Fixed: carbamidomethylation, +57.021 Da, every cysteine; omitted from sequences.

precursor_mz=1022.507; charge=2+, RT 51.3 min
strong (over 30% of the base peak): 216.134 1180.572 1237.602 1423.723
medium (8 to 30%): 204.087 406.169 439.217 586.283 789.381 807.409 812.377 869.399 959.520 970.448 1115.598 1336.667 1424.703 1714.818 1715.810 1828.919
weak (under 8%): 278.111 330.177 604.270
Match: SKNYQSVGPITGPEFYEK - 99%
PTMs: none
Molecular formula: C93H138N22O30
Theoretical neutral mass: 2042.9949 Da
Intensity explained: 86%
Cleavages seen: 11 of 17
Species: Nasonia vitripennis
Peak identities:
216.134: b(2)
278.111: int. NY
330.177: b(3)
406.169: int. NYQ
439.217: y(3)
586.283: y(4)
604.270: b(5)-NH3
789.381: b(7)-H2O
807.409: b(7)
812.377: y(6)
869.399: y(7)
970.448: y(8)
1180.572: y(10)
1237.602: y(11)
1336.667: y(12)
1423.723: y(13)
1714.818: y(15)
1715.810: y(15) 13C

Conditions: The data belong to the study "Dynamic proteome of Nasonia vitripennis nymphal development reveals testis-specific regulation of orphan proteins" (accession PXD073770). Sampled organism(s): Nasonia vitripennis. Tissues crushed in liquid nitrogen, lysed in PBS with 0.1% SDS and protease inhibitors; 15 µg short-run SDS-PAGE, single band in-gel reduced, alkylated, trypsin-digested; label-free nanoLC-MS/MS on Q Exactive HF. Cleaved with trypsin. Acquired on Q Exactive HF.